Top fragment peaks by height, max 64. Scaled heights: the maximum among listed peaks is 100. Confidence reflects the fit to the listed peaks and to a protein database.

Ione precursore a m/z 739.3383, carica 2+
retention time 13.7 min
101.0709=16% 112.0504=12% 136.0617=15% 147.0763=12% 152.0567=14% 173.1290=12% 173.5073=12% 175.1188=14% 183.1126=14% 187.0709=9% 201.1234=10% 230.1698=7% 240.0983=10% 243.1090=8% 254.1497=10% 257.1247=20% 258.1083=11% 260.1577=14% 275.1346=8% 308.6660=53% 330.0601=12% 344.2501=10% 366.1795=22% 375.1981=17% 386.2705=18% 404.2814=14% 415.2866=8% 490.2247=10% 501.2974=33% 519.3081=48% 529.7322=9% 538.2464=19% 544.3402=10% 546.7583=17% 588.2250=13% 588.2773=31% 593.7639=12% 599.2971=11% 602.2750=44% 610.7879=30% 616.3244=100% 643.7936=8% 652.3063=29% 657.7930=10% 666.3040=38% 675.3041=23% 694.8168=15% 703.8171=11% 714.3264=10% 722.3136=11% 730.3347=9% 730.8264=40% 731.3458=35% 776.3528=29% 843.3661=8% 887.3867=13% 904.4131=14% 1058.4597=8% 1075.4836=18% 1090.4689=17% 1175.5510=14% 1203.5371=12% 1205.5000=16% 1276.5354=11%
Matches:
* (tmt)-RDN(deam)DETNQQGA (0.99)
PTMs: a TMT 6/10/11-plex tag on the N-terminus and deamidation on N3; Molecular formula: C54[13C]4H93N18[15N]O26; Calculated monoisotopic mass: 1476.6644 Da; Explained intensity: 47%; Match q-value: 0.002; Protein: Ubiquitin carboxyl-terminal hydrolase 39 (USP39, Q53GS9); Precursor neutral mass: 1476.662 Da
Peaks accounted for: [(147.0763, "y2"), (275.1346, "y3"), (386.2705, "b1"), (501.2974, "b2"), (616.3244, "b3"), (731.3458, "b4"), (1075.4836, "b7"), (538.2464, "b7^2"), (1203.5371, "b8"), (602.2750, "b8^2"), (666.3040, "b9^2"), (694.8168, "b10^2"), (257.1247, "y3-H2O"), (258.1083, "y3-NH3"), (599.2971, "b3-NH3"), (714.3264, "b4-NH3"), (843.3661, "b5-NH3"), (1058.4597, "b7-NH3"), (529.7322, "b7-NH3^2"), (593.7639, "b8-NH3^2"), (657.7930, "b9-NH3^2"), (1175.5510, "a8"), (730.3347, "prec-H2O^2"), (730.8264, "prec-NH3^2"), (243.1090, "NQ internal"), (101.0709, "Q immonium"), (230.1698, "tag ion")]

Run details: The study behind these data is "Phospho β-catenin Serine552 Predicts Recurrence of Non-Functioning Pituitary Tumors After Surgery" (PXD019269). The sample under study is from Homo sapiens. Conditions of this sample: material: pituitary tumour tissue; clinical group: non-functioning pituitary tumour; extract: TiO2 phosphopeptide enrichment; tmt channels: non-invasive/non-recurrent (126), invasive (127, 129), recurrent (130); fraction: bRPLC fraction 7. enzyme=trypsin. Fragmentation was carried out by HCD, with LTQ Orbitrap as the instrument.